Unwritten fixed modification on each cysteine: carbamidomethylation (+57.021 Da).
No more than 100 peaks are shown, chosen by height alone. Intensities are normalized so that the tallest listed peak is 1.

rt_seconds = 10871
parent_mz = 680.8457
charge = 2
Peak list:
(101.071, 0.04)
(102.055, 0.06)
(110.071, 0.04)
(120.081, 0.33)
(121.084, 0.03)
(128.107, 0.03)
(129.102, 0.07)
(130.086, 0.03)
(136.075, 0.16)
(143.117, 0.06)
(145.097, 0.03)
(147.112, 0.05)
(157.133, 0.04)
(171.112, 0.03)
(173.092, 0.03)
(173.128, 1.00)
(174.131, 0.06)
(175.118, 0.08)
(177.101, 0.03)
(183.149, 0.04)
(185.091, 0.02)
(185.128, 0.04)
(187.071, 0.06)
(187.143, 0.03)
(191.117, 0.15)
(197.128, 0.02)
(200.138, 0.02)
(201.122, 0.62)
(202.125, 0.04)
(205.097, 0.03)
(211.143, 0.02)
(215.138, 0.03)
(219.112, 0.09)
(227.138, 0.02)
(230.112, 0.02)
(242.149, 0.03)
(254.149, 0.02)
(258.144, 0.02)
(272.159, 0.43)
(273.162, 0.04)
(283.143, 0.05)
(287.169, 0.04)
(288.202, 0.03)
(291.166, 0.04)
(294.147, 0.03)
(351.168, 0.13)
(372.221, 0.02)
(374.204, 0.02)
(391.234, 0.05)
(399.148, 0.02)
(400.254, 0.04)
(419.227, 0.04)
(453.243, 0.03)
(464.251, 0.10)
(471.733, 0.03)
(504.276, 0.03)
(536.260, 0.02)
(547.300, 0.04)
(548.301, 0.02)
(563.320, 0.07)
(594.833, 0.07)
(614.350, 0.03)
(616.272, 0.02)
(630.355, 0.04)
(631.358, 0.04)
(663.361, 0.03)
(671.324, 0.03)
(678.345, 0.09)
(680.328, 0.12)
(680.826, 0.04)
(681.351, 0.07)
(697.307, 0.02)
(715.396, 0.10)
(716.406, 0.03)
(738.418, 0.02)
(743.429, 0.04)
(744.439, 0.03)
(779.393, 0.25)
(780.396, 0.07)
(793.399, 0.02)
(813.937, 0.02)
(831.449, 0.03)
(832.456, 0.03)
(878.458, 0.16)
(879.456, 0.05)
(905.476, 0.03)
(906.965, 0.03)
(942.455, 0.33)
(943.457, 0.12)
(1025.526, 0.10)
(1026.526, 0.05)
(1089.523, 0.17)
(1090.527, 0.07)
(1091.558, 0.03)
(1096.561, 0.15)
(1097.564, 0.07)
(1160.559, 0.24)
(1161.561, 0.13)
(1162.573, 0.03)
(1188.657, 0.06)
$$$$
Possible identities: {"SIAFYTDVLGM(ox)K": "99%"}
Formula: C62H97N13O19S
Calculated mass: 1359.6744 Da
Error: +1.8 ppm
Bonds covered: 10 of 11
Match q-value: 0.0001
Observed mass: 1359.677 Da
Residues the ladder does not order: S1-I2
Fragment assignments: 120.081 = imm(F), 121.084 = imm(F) M+1, 129.102 = y1-H2O+, 130.086 = y1-NH3+, 136.075 = imm(Y), 143.117 = int LG-CO, 147.112 = y1+, 157.133 = int IA-CO, 171.112 = int LG, 173.128 = a2+, 174.131 = a2+ M+1, 185.128 = int IA, 191.117 = int AF-CO, 201.122 = b2+, 202.125 = b2+ M+1, 219.112 = int AF, 254.149 = b3-H2O+, 272.159 = b3+, 273.162 = b3+ M+1, 287.169 = y3-CH4SO+, 294.147 = y2+, 351.168 = y3+, 391.234 = a4+, 400.254 = y4-CH4SO+, 419.227 = b4+, 464.251 = y4+, 471.733 = y8++, 536.260 = y9-H2O++, 563.320 = y5+, 614.350 = y6-CH4SO+, 678.345 = y6+, 715.396 = y7-CH4SO+, 779.393 = y7+, 780.396 = y7+ M+1, 878.458 = y8-CH4SO+, 879.456 = y8-CH4SO+ M+1, 942.455 = y8+, 943.457 = y8+ M+1, 1025.526 = y9-CH4SO+, 1026.526 = y9-CH4SO+ M+1, 1089.523 = y9+, 1090.527 = y9+ M+1, 1096.561 = y10-CH4SO+, 1097.564 = y10-CH4SO+ M+1, 1160.559 = y10+, 1161.561 = y10+ M+1, 1162.573 = y10+ M+2

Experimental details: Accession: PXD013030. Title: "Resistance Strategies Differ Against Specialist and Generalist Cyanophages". The study examines how naturally resistant marine Synechococcus cyanobacteria resist infection by specialist and generalist cyanophages, and whether resistance acts outside the cell (blocking entry) or inside it (arrest during infection). Proteomics was run on cyanobacterial cultures infected with cyanophages, plus an uninfected culture. Recorded for this sample: organism: Synechococcus; treatment: cyanophage infection. Protein cleavage by trypsin. Instrument used: Q Exactive. Fragmentation used: HCD.